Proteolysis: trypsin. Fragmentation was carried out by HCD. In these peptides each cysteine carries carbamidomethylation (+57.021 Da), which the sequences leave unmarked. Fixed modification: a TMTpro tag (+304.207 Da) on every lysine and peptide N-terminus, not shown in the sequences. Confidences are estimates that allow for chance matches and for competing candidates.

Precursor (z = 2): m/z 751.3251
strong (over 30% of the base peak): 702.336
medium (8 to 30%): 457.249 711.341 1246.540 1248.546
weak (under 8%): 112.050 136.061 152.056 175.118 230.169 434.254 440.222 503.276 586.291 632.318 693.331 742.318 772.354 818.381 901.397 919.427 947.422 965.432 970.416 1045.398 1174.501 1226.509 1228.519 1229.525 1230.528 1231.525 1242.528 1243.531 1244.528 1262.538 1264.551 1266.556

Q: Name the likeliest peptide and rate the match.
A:
#1 ES[Phospho]EGEEPAGGR (0.99)

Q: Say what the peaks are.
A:
ion	m/z
y_1	175.118
b_1	434.254
y_5-NH3	440.222
y_5	457.249
b_2-H3PO4	503.276
y_6	586.291
b_3-H3PO4	632.318
precursor-H3PO4++	702.336
precursor-H2O++	742.318
y_8	772.354
b_5-H3PO4	818.381
y_9	901.397
b_6-H3PO4	947.422
y_10-H3PO4	970.416
b_6	1045.398

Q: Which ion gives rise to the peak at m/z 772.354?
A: That peak, m/z 772.354, is y_8: the last 8 residues (GEEPAGGR), charge 1+.

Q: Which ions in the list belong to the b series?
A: b1 and b6.

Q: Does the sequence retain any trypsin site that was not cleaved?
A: No missed cleavages.